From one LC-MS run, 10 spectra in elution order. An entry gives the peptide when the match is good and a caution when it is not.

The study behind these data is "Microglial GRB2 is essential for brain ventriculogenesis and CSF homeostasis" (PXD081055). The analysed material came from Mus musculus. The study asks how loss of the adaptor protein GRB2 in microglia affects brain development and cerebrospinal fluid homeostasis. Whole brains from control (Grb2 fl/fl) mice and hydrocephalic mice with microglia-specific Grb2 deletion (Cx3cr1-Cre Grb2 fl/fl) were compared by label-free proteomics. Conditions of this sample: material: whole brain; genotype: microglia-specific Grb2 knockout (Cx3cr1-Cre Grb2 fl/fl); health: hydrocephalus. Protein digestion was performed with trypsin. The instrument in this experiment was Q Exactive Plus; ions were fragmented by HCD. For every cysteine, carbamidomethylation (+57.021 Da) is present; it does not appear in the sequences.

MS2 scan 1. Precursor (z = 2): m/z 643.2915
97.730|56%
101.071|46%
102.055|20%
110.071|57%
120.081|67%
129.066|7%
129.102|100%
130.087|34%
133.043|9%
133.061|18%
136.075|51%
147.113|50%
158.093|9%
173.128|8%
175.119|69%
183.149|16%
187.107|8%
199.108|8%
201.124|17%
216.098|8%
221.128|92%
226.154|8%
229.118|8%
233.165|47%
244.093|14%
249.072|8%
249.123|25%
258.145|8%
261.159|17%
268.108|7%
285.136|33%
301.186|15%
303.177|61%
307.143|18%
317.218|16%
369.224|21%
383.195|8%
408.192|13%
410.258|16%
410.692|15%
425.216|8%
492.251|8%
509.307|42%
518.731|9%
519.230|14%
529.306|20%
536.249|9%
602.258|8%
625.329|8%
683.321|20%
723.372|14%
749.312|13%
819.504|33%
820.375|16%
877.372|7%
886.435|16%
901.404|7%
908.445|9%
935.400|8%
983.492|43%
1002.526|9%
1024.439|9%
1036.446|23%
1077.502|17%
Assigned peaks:
mz,ion
129.102,y1-H2O
221.128,a2
120.081,Imm-F
110.071,Imm-H
147.113,y1
101.071,Imm-Q
130.087,y1-NH3
249.123,b2
1036.446,y8
683.321,y5
307.143,y2
820.375,y6
410.692,y6++
519.230,y4-NH3
749.312,b6
408.192,y3
518.731,y8++
133.043,Imm-C(cam)
536.249,y4
602.258,b5
935.400,y7
877.372,b7
Possible sequences: {"TFTDHFQTCK picked at isotope +1": "99%"}
Elemental formula: C56H81N15O18S
Taxon: Mus musculus

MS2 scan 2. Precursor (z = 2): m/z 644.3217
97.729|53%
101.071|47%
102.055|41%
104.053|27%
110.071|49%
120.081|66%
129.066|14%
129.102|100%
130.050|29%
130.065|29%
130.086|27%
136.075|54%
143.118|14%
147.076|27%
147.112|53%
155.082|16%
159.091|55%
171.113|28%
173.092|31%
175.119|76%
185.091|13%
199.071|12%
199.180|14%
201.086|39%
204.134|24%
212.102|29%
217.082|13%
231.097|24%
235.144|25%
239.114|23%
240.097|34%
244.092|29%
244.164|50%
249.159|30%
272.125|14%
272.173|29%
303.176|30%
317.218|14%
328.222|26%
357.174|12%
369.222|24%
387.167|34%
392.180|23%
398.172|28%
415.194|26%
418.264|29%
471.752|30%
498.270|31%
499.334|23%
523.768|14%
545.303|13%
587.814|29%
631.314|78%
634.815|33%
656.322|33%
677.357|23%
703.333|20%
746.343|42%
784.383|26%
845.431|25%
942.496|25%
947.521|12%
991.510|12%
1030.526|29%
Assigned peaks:
mz,ion
129.102,y1-H2O
631.314,b5
120.081,Imm-F
147.112,y1
101.071,a1
387.167,b3-NH3
240.097,b2-NH3
634.815,precursor-H2O++
656.322,y6
1030.526,y9
130.086,y1-NH3
784.383,y7
239.114,b2-H2O
Possible sequences: {"QQFVQSSSTFK picked at isotope +1": "60%", "another sequence or form": "40%"}

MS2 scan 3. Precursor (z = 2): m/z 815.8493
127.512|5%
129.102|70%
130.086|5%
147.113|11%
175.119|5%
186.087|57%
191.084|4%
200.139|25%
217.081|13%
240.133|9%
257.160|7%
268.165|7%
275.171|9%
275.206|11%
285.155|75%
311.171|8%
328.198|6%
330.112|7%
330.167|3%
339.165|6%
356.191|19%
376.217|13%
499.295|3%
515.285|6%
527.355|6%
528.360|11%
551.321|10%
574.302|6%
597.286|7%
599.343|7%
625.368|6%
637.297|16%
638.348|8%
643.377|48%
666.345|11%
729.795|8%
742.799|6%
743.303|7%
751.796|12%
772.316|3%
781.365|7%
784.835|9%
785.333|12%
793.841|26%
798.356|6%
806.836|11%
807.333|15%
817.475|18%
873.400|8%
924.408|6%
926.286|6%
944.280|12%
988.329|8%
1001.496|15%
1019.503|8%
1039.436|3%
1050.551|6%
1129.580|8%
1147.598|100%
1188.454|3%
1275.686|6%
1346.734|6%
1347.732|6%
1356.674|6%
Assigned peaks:
mz,ion
129.102,y1-H2O
643.377,y7
200.139,y2-H2O
807.333,precursor-NH3++
376.217,y4
147.113,y1
275.171,y3
988.329,b9
257.160,y3-H2O
330.112,b3-H2O
625.368,y7-H2O
130.086,y1-NH3
191.084,a2
Possible sequences: {"MSESLDTADPAVTGAK, carrying a calcium ion in place of two protons (+37.947 Da) at an undetermined site": "40%", "another sequence or form": "60%"}

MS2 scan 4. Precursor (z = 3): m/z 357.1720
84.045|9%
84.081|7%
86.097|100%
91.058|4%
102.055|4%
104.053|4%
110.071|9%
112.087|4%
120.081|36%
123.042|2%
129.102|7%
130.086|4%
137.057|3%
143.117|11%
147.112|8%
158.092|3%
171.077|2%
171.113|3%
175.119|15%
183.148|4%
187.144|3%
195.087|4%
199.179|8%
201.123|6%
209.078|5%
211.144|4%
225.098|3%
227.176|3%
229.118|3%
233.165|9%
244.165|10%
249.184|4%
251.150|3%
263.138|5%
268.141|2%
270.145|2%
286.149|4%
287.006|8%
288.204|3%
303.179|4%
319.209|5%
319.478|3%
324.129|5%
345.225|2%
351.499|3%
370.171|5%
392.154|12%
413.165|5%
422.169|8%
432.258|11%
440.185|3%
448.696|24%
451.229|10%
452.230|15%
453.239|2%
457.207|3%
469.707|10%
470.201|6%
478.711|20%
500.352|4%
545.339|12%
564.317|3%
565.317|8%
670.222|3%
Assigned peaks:
mz,ion
86.097,Imm-L/I
478.711,y7++
175.119,y1
469.707,y7-H2O++
84.045,Imm-E-H2O
199.179,a2
422.169,y6++
470.201,y7-NH3++
413.165,y6-H2O++
303.179,y2
112.087,Imm-R-NH3
104.053,Imm-M
286.149,y2-NH3
102.055,Imm-E
351.499,precursor-NH3+++
319.478,y7+++
158.092,y1-NH3
227.176,b2
Possible sequences: {"LLIEMEQR with a calcium ion in place of two protons (+37.947 Da); the site is not settled": "90%"}
Taxon: Mus musculus

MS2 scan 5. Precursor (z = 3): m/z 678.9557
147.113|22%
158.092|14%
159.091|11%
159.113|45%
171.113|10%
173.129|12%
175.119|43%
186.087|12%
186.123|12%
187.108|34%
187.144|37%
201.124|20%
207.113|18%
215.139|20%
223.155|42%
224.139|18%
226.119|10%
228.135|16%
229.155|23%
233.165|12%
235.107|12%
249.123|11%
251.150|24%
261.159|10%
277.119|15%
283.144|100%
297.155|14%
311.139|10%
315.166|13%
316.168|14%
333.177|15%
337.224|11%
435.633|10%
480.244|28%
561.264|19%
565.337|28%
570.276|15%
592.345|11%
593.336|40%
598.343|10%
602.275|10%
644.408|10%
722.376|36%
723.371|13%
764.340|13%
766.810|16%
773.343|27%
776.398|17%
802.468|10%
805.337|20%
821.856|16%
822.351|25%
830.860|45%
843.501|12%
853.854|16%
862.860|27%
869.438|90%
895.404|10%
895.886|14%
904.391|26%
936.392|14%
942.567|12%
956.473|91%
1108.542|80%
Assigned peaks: no ion series assigned
Possible sequences: no peptide assigned

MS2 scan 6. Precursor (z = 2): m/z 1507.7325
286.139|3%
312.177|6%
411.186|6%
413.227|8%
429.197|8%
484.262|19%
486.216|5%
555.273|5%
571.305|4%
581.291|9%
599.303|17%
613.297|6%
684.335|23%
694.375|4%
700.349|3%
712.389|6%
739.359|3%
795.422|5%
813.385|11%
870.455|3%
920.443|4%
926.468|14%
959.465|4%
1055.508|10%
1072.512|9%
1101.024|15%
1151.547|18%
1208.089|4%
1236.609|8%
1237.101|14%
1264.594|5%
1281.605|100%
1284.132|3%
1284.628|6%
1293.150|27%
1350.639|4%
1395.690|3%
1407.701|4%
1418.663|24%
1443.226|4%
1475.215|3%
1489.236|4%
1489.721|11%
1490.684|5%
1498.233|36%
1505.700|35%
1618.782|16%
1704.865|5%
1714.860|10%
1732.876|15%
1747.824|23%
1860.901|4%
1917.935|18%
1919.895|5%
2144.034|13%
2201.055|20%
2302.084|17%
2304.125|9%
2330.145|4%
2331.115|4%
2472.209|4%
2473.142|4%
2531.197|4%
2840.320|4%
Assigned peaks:
mz,ion
1281.605,y11
1498.233,precursor-H2O++
1505.700,y13
1293.150,y24++
1418.663,y12
684.335,y6
1747.824,y15
484.262,y4
1917.935,y17
1151.547,y21++
2302.084,y21
599.303,b6
1618.782,y14
1732.876,b17
1101.024,y20++
1237.101,y23++ 13C
926.468,y8
2144.034,y19
813.385,y7
1055.508,y9
1714.860,b17-H2O
581.291,b6-H2O
1072.512,y19++
1236.609,y23++
429.197,b4
413.227,y3
712.389,b7
1284.628,y24-NH3++
411.186,b4-H2O
613.297,y5
312.177,y2
795.422,b8-H2O
1264.594,y11-NH3
1208.089,y22++
1860.901,y16
2472.209,y23
2330.145,b22
694.375,b7-H2O
1350.639,y25++
571.305,a6
959.465,y17++
286.139,int(DLG)
870.455,b9
1395.690,b14
1284.132,y24-H2O++
Possible sequences: {"EALDLGITGPEGIEISHPEELEAEATHR picked at isotope +1": "90%"}
Elemental formula: C129H205N35O48
Taxon: Mus musculus

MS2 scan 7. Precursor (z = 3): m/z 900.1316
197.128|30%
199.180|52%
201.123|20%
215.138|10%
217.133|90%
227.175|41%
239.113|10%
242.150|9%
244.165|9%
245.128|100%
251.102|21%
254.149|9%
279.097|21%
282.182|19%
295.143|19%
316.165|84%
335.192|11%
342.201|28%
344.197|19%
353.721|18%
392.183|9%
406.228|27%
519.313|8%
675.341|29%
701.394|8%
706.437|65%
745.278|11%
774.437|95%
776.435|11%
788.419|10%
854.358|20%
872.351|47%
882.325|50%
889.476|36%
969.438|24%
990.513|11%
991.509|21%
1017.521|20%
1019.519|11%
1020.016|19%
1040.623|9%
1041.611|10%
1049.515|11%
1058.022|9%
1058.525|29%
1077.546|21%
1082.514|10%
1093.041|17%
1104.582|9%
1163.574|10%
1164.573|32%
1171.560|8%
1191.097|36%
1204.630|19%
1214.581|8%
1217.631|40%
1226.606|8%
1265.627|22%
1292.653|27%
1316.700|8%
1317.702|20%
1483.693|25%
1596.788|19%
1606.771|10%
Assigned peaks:
mz,ion
199.180,a2
227.175,b2
889.476,y8
1164.573,y11
1058.525,y20++ 13C
675.341,y6
1292.653,y24++
1483.693,y14
1265.627,y12
991.509,y9 13C
1077.546,y10
1204.630,b23++
1596.788,y15
990.513,y9
1049.515,y20-NH3++
788.419,y7
1058.022,y20++
Possible sequences: {"LLLQDPGNHLISMTSSTTLNLSADR picked at isotope +1": "70%", "LLLQDPGN(deam)HLISMTSSTTLNLSADR": "20%", "LLLQ(deam)DPGNHLISMTSSTTLNLSADR": "5%"}
Either deamidation, or the instrument picked a heavier isotope.
Taxon: Mus musculus

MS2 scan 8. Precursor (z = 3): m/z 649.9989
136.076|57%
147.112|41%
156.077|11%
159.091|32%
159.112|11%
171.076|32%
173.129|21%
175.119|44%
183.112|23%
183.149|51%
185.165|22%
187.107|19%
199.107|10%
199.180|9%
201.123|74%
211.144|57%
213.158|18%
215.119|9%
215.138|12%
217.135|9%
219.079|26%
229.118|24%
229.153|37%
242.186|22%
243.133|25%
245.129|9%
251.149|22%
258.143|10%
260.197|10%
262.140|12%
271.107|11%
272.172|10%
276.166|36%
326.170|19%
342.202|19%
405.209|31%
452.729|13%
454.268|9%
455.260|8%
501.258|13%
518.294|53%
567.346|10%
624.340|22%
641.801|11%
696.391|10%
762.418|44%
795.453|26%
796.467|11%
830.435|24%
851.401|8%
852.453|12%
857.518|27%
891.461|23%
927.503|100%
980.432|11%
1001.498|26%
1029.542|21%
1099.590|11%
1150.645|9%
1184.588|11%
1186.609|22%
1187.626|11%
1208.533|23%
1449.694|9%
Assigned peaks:
mz,ion
147.112,y1
159.091,Imm-W
830.435,y14++
1208.533,y10
262.140,y2
980.432,y8
1449.694,y12
Possible sequences: {"WTPIIKDIMEDTIEDK picked at isotope +1": "60%", "another sequence or form": "40%"}

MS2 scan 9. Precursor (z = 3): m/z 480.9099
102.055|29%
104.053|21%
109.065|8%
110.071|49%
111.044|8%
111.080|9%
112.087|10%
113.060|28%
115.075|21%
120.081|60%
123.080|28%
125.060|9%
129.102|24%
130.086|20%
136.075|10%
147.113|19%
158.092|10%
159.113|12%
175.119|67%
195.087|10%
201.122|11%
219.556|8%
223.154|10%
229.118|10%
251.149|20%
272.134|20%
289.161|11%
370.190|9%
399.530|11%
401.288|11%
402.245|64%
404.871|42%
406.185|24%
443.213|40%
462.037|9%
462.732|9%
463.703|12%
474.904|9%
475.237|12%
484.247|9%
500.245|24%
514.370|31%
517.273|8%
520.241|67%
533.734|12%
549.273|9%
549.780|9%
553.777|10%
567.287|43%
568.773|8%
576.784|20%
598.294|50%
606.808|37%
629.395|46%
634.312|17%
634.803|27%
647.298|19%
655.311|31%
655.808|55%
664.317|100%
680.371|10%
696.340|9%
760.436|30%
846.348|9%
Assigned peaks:
mz,ion
664.317,y11++
175.119,y1
402.245,y3
120.081,Imm-F
655.808,y11-NH3++
598.294,y10-NH3++
404.871,y10+++
443.213,y11+++
606.808,y10++
655.311,y11-H2O++
272.134,y2-NH3
475.237,precursor-NH3+++
289.161,y2
201.122,a2
112.087,Imm-R-NH3
158.092,y1-NH3
229.118,b2
474.904,precursor-H2O+++
549.780,y9++
Possible sequences: {"LDNLVAIFDINR, carrying a calcium ion in place of two protons (+37.947 Da) at an undetermined site": "90%"}

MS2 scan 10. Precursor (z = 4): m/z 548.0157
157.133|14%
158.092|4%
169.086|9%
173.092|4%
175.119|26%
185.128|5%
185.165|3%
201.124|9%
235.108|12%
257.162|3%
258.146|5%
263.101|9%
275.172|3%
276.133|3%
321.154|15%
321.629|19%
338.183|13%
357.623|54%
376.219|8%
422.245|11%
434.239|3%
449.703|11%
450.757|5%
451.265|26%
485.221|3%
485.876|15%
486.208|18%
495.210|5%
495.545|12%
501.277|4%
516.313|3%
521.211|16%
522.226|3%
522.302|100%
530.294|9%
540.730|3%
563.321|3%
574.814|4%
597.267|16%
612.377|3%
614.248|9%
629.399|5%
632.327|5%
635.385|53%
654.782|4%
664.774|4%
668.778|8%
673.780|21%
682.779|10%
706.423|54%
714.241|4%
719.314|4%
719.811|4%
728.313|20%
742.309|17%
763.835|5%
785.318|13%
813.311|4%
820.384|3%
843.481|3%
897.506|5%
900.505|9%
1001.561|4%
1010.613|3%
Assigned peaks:
mz,ion
522.302,y4
706.423,y6
635.385,y5
451.265,y3
175.119,y1
742.309,b13++
321.154,y2-NH3
157.133,int(AL-CO)
338.183,y2
785.318,a7
235.108,a2
422.245,y7++
900.505,y8
263.101,b2
632.327,y11++
450.757,y8++
185.128,int(AL)
574.814,y10++
714.241,b6
813.311,b7
1001.561,y9
158.092,y1-NH3
501.277,y9++
434.239,y3-NH3
843.481,y7
Possible sequences: {"FDLGQDVIDFTGHALALYR + a potassium ion in place of a proton (+37.956 Da) (site open)": "90%"}
Taxon: Mus musculus